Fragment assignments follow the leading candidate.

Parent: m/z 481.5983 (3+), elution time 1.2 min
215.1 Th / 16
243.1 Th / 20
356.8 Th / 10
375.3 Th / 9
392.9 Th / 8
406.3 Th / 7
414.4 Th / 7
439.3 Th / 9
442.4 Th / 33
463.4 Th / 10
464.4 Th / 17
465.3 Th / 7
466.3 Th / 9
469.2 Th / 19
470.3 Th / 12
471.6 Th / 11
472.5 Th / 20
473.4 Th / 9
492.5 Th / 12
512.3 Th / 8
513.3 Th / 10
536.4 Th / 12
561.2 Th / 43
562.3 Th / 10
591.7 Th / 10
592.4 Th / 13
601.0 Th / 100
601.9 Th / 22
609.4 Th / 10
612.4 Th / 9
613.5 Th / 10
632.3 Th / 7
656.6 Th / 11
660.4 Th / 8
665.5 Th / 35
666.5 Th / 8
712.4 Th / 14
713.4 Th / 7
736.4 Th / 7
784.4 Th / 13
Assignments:
* 215.1 = a2
* 243.1 = b2
* 356.8 = y6++
* 406.3 = y7++
* 466.3 = b8++
* 512.3 = y4
* 536.4 = y9++
* 601.0 = y10++
* 632.3 = b5
* 665.5 = y11++
* 712.4 = y6
First choice: LEELFVSLVHEK (0.99)
Monoisotopic mass: 1441.7817 Da | Matched intensity: 39% | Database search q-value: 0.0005 | Residues the ladder does not order: L4-F5, S7-L8, V9-K12

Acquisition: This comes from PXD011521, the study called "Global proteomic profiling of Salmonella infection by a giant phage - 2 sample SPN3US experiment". Digestion enzyme: trypsin. Note that the instrument was LTQ Orbitrap Velos. The fragment scans are low resolution (about ±0.5 m/z).